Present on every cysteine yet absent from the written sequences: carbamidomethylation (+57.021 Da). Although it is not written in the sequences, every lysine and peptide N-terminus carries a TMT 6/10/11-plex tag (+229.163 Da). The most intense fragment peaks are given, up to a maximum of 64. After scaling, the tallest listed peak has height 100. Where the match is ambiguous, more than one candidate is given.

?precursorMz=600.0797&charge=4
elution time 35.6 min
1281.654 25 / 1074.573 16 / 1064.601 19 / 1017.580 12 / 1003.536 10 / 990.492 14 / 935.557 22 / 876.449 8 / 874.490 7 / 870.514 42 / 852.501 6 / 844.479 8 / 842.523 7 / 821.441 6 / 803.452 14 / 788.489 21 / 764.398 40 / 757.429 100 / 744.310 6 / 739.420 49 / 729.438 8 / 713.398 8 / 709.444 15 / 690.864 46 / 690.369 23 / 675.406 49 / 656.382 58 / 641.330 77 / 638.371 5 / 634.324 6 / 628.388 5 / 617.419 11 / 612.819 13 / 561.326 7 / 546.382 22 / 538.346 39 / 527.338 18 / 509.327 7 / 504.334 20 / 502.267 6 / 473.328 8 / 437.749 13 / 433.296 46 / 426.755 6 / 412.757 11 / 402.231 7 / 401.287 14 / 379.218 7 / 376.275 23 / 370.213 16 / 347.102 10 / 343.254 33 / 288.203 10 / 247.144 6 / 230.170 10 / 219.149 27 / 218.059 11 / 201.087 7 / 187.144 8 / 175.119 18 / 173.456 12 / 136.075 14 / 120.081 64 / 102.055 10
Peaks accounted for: 175.119 is y1+ +R | 288.203 is y2+ +L | 401.287 is y3+ +L | 538.346 is y4+ +H | 675.406 is y5+ +H | 788.489 is y6+ +L | 935.557 is y7+ +F | 1064.601 is y8+ +E | 612.819 is y9++ +C | 1281.654 is y10+ +G | 641.330 is y10++ | 690.864 is y11++ +V | 764.398 is y12++ +F | 343.254 is b1+ +L | 527.338 is b3+ +PS | 656.382 is b4+ +E | 757.429 is b5+ +T | 870.514 is b6+ +I | 1017.580 is b7+ +F | 509.327 is b3-H2O+ | 638.371 is b4-H2O+ | 739.420 is b5-H2O+ | 852.501 is b6-H2O+ | 628.388 is a4+ | 729.438 is a5+ | 842.523 is a6+ | 218.059 is int GC | 219.149 is int FV-CO | 247.144 is int FV | 347.102 is int GCE | 102.055 is imm(E) | 120.081 is imm(F) | 230.170 is tag ion
Suggested sequence: LPSETIFVGCEFLHHLLR - 99%
Chemical formula: C108[13C]4H174N27[15N]O28S | Theoretical neutral mass: 2396.2878 Da | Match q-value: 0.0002 | Protein's organism: Homo sapiens | Precursor neutral mass: 2396.290 Da | Residues the ladder does not order: P2-S3

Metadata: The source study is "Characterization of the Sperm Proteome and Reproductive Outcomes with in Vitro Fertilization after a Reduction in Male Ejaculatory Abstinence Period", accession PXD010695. The sample originates from Homo sapiens. Recorded for this sample: material: sperm from semen; clinical group: normal. Proteins were digested with trypsin. Instrument used: Orbitrap Fusion. Fragmentation used: HCD.